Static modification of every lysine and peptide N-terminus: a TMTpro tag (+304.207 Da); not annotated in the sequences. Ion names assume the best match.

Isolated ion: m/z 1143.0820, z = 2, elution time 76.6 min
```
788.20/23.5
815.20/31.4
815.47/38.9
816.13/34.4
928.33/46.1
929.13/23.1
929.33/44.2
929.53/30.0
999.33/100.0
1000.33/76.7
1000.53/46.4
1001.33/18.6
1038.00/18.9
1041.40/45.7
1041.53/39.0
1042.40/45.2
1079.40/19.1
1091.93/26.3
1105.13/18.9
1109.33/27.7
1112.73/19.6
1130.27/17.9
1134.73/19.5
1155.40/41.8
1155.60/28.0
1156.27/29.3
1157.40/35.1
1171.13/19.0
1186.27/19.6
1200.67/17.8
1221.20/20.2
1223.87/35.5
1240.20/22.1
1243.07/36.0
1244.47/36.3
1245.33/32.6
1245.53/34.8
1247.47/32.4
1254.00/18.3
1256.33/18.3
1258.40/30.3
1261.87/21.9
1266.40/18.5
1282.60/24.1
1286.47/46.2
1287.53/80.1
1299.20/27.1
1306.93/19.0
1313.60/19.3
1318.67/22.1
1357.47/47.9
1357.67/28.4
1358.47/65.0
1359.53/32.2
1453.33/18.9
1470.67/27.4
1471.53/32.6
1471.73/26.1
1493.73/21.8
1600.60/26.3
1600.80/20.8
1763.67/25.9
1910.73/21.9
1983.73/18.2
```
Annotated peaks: 788.20: y6+; 815.47: b4+; 928.33: b5+; 999.33: y8+; 1000.33: y8+ isotope; 1041.40: b6+; 1130.27: y9+; 1134.73: precursor-NH3++; 1155.40: b7+; 1244.47: y10+; 1245.33: y10+ isotope; 1286.47: b8+; 1357.47: y11+; 1470.67: y12+
ID: AFYEILNMPNLNEEQR
Reliability: very likely, 90%
Mods: only the fixed ones | Molecular formula: C95[13C]7H158N24[15N]2O31S | Error: +0.5 ppm | Matched intensity: 30% | Source protein: Immunoglobulin G-binding protein A (spa, P38507) | Organism: Staphylococcus aureus | Order not fixed by the main ion series: A1-E4, P9-N10, L11-R16

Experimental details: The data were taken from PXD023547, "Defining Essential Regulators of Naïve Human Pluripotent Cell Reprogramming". The sample was taken from Homo sapiens. Conditions of this sample: material: pluripotent stem cell chromatin; extract: anti-PCGF3+5 chromatin immunoprecipitation (RIME). Protease used: trypsin. Fragmentation was carried out by CID, with Orbitrap Fusion Lumos as the instrument. Fragment m/z values are accurate only to about 0.5.